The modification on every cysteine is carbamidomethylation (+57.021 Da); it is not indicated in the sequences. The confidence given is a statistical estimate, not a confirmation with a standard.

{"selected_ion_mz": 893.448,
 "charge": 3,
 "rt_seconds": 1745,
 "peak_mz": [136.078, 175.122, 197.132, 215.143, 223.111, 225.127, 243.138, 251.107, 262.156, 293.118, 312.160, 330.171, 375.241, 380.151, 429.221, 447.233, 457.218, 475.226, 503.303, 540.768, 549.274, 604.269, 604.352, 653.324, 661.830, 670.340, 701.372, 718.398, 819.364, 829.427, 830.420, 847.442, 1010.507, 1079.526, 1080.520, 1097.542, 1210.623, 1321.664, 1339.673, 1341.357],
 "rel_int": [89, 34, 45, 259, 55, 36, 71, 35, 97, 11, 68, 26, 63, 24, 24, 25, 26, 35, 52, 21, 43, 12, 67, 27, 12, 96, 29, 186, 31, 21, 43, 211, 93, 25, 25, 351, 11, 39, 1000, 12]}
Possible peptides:
* N(deam)VRISMINNPAKEISYENTQISR (low)
* NVRISMINNPAKEISYENTQISR picked at isotope +1 (very low)
* NVRISMIN(deam)NPAKEISYENTQISR (very low)
* NVRISMINN(deam)PAKEISYENTQISR (very low)
Source protein: UDP-glucose:glycoprotein glucosyltransferase 1 (UGGT1, Q9NYU2) | Protein positions: 790-812
Peaks accounted for (first sequence): y1 = 175.12; y2 = 262.16; y3 = 375.24; y4 = 503.30; y5 = 604.35; y6 = 718.40; y7 = 847.44; y8 = 1010.51; y9 = 1097.54; y9++ = 549.27; y10 = 1210.62; y11 = 1339.67; y11++ = 670.34; y6-NH3 = 701.37; y7-H2O = 829.43; y7-NH3 = 830.42; y9-H2O = 1079.53; y9-NH3 = 1080.52; y11-H2O = 1321.66; y11-NH3++ = 661.83; internal EI-CO = 215.14; internal SY-CO = 223.11; internal EI-H2O = 225.13; internal EI = 243.14; internal SY = 251.11; internal YE = 293.12; internal EIS-H2O = 312.16; internal EIS = 330.17; internal SYE = 380.15; Y immonium = 136.08

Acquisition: Species sampled: Homo sapiens. Tandem mass spectra were obtained by HCD.